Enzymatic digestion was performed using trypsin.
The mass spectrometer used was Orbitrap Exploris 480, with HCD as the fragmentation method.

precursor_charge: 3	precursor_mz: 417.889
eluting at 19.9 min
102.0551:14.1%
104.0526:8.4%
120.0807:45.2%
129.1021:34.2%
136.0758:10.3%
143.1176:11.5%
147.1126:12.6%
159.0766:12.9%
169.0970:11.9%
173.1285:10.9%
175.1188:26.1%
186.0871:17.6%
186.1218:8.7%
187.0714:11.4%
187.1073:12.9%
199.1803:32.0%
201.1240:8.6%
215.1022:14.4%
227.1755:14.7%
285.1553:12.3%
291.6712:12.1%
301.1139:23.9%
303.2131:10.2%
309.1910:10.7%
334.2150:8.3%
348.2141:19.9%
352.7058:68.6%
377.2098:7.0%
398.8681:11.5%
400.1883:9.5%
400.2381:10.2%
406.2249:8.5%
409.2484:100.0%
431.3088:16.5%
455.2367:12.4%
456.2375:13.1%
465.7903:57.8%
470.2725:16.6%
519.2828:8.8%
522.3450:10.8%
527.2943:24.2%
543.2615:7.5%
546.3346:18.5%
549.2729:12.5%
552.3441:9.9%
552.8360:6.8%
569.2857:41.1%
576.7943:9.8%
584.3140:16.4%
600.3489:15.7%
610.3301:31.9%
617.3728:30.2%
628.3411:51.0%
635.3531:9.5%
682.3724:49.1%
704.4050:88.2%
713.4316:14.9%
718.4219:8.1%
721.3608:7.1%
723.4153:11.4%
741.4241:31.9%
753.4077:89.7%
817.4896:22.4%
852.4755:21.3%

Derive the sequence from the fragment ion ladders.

The precursor is at m/z 417.889, its charge is 3+, and its neutral mass is 1250.645 Da.

y series read C-terminus first; origin at water plus a proton (19.018):
y1 175.1188: +156.1010 = R
y2 303.2131: +128.0943 = K
y3 406.2249: +103.0118 = C
y4 569.2857: +163.0608 = Y
y5 682.3724: +113.0867 = L/I
y6 753.4077: +71.0353 = A
y7 852.4755: +99.0678 = V
Spacing between the final y ion and MH+: 399.18 = an unresolved gap

From the N-terminus, the b series, with one proton (1.007) as its origin:
b2 215.1022: +214.0949 = a gap, perhaps D + V
b4 400.1883: +185.0861 = a gap, perhaps A + N, or G + Q

What the steps support is [214.0949 Da][185.0861 Da]VALYCKR; they leave the rest open. L stands for leucine or isoleucine, which have the same mass.

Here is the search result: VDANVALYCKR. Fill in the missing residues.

The gap of 214.0949 is VD, calculated 214.095.
The gap of 185.0861 is AN, calculated 185.080.
Peptide mass: 1250.644 Da (calculated).

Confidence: confident
Annotated peaks: 136.0758 -> immonium Y | 175.1188 -> y1 | 187.1073 -> a2 | 215.1022 -> b2 | 285.1553 -> ANV internal | 301.1139 -> DAN internal | 303.2131 -> y2 | 377.2098 -> y6++ | 400.1883 -> b4 | 406.2249 -> y3 | 519.2828 -> y9++ | 569.2857 -> y4 | 576.7943 -> y10++ | 682.3724 -> y5 | 753.4077 -> y6 | 852.4755 -> y7
Probable second peptide in the scan: VRVDGTLLLSADKKR, charge 4, m/z 418.50; its peaks: 431.3088 -> y3 | 470.2725 -> b4 | 527.2943 -> b5 | 546.3346 -> y4 | 617.3728 -> y5 | 628.3411 -> b6 | 704.4050 -> y6 | 741.4241 -> b7 | 817.4896 -> y7